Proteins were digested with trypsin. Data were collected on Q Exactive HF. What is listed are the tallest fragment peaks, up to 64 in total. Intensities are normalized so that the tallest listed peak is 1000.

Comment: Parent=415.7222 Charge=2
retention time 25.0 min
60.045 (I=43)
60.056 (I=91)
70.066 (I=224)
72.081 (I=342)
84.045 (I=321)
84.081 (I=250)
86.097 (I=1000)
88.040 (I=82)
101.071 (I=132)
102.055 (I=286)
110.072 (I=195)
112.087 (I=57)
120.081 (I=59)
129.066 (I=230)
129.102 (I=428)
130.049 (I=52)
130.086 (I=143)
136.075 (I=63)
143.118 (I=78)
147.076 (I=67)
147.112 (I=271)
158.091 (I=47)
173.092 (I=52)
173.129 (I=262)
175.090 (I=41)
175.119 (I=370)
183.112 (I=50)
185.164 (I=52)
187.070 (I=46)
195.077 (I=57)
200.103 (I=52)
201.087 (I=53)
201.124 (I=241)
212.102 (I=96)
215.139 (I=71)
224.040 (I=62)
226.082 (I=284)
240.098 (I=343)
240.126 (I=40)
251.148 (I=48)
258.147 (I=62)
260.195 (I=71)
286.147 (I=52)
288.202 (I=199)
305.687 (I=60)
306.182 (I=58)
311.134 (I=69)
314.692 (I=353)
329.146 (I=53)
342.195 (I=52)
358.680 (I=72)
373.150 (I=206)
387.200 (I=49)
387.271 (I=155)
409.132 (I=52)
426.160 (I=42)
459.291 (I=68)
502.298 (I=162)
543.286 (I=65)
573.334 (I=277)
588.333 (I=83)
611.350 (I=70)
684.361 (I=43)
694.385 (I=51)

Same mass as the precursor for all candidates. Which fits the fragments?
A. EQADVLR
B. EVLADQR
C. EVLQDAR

EQADVLR, labeled A.

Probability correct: 98%
Peak assignments:
mz,ion
72.081,Imm-V
84.045,Imm-E-H2O
86.097,Imm-L/I
88.040,Imm-D
101.071,Imm-Q
102.055,a1
112.087,Imm-R-NH3
158.091,y1-NH3
175.119,y1
240.098,b2-H2O
288.202,y2
311.134,b3-H2O
329.146,b3
342.195,y6-H2O++
387.271,y3
426.160,b4-H2O
502.298,y4
573.334,y5
684.361,y6-NH3